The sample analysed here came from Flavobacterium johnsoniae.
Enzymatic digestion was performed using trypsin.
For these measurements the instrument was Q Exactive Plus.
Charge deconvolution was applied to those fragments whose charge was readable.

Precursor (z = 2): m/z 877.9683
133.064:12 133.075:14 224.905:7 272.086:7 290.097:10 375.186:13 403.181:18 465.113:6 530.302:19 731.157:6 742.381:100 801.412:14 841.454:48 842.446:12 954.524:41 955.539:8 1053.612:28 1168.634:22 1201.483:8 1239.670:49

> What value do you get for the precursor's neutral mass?
Result 1753.922 Da; calc: (m/z − 1.00728) × 2.

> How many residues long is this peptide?
It has 17 residues.

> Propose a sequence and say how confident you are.
1) SSDLLADVLVPDGANLR - very high

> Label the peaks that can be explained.
b3-H2O at 272.09; b3 at 290.10; a4 at 375.19; b4 at 403.18; y5 at 530.30; y7 at 742.38; b8 at 801.41; y8 at 841.45; y9 at 954.52; y10 at 1053.61; y11 at 1168.63; y12 at 1239.67

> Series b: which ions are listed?
b3, b4 and b8.

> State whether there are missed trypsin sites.
None present.